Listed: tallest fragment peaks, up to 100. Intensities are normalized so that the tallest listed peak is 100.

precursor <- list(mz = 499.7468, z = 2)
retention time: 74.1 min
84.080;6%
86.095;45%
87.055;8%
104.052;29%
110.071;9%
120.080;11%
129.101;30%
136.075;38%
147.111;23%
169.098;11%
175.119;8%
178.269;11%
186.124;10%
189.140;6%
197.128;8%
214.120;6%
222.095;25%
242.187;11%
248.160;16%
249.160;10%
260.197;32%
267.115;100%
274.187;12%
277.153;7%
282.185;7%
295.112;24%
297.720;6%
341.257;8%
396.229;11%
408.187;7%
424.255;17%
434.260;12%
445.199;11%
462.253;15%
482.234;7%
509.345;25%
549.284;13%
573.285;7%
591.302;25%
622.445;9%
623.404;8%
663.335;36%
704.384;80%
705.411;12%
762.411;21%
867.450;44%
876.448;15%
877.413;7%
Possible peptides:
1) MYLESDLK, confident, 99%
Formula: C44H71N9O15S
Calculated monoisotopic mass: 997.4790 Da
Precursor mass error: +0.0 ppm
Cleavages seen: 6 of 7
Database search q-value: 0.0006
Precursor neutral mass: 997.479 Da
Identified fragments:
- 84.080: imm K-NH3
- 86.095: imm L/I
- 104.052: imm M
- 129.101: y1-H2O
- 136.075: imm Y
- 147.111: y1
- 242.187: y2-H2O
- 249.160: int. YL-CO
- 260.197: y2
- 267.115: a2
- 277.153: int. YL
- 295.112: b2
- 408.187: b3
- 462.253: y4
- 573.285: y5-H2O
- 591.302: y5
- 704.384: y6
- 867.450: y7

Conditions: Yeast (Saccharomyces cerevisiae) strains expressing HA-tagged Tom40 or a Tom40-18 variant were compared with a pdr5-deletion strain carrying the empty p426-ADH vector, four replicates each. The design likely probes proteins associated with the mitochondrial outer membrane translocase Tom40. Sample details: organism: Saccharomyces cerevisiae. The proteins were cleaved with trypsin. These are HCD spectra.